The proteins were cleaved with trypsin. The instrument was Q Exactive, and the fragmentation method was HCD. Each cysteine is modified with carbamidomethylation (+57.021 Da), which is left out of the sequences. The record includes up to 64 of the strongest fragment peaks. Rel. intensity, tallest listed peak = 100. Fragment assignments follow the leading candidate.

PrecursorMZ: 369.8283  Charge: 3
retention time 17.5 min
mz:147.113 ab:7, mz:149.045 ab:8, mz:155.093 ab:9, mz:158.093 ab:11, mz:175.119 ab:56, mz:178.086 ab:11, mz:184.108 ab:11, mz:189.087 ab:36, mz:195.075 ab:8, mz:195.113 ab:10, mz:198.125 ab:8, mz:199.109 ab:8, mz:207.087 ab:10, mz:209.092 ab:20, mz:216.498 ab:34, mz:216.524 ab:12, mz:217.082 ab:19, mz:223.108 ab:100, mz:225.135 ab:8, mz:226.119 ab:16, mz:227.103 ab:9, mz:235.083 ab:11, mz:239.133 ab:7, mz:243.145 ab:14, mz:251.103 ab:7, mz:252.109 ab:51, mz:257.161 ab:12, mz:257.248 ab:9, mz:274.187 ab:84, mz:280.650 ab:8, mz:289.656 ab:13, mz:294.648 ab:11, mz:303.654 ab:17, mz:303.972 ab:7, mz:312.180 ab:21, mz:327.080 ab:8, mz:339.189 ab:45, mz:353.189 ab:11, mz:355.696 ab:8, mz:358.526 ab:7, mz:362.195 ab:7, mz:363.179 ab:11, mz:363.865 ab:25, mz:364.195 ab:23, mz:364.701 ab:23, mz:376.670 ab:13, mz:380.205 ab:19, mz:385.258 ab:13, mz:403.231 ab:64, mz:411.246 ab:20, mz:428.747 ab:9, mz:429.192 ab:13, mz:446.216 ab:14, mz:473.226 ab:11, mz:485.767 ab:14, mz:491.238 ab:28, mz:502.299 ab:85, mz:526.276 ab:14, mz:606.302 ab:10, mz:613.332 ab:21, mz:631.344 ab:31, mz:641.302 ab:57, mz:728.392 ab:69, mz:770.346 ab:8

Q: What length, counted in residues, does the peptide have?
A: Its length is 9 residues.

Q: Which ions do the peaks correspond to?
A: [(175.119, "y1+ +R"), (312.180, "y2+ +H"), (411.246, "y3+ +V"), (526.276, "y4+ +D"), (641.302, "y5+ +D"), (770.346, "y6+ +E"), (429.192, "y7++ +S"), (251.103, "b2+ +SY"), (158.093, "y1-NH3+"), (376.670, "y6-H2O++"), (223.108, "a2+")]

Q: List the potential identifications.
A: SYSEDDVHR [99%]

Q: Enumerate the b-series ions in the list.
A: b2.

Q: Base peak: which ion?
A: m/z: 223.108 | Ion: a2+ | Description: the first 2 residues (SY), charge 1+, minus CO

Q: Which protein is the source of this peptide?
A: YTH domain-containing family protein (YTHDF1, E1BAQ2), residues 390 to 398.

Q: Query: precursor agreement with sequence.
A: A theoretical m/z of 369.8282 puts the error at +0.2 ppm.